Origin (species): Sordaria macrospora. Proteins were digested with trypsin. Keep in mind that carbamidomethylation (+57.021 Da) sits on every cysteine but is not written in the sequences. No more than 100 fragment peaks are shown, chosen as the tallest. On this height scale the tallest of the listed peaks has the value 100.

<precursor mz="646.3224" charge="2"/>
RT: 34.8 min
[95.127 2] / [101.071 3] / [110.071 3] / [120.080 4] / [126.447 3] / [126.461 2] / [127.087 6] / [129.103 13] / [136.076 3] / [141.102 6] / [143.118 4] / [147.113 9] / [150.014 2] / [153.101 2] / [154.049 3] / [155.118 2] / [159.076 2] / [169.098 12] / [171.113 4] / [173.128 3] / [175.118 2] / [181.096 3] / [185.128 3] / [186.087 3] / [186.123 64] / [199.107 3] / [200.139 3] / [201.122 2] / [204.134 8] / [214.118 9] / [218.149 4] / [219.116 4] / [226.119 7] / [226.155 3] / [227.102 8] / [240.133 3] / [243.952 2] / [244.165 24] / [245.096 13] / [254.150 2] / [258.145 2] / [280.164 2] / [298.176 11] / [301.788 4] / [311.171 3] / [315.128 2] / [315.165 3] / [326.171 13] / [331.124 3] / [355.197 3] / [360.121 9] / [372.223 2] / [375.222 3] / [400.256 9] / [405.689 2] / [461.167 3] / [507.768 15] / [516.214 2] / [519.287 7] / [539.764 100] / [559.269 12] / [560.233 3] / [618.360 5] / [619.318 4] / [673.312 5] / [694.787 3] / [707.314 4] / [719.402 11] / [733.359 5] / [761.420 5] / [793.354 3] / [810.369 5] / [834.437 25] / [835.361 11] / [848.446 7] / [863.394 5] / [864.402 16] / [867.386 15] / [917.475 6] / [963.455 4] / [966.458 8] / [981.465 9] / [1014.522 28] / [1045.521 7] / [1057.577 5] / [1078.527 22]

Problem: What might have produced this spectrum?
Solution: NVPM(+15.99)DTVFQPK
Confidence: 99%

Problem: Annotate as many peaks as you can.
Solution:
101.071  immonium Q
120.080  immonium F
129.103  y1-H2O
147.113  y1
173.128  int. TV-CO
186.123  a2
201.122  int. TV
214.118  b2
226.119  int. QP
226.155  y2-H2O
244.165  y2
245.096  int. PM(+15.99)
311.171  b3
355.197  y3-NH3
360.121  int. PM(+15.99)D
372.223  y3
461.167  int. PM(+15.99)DT
507.768  y9-CH4SO++
519.287  y4
539.764  y9++
560.233  int. PM(+15.99)DTV
618.360  y5
719.402  y6
834.437  y7
917.475  y8-CH4SO
963.455  y8-H2O
981.465  y8
1014.522  y9-CH4SO
1078.527  y9

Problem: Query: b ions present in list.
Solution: b2 and b3.

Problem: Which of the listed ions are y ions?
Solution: y1, y2, y3, y4, y5, y6, y7, y8 and y9.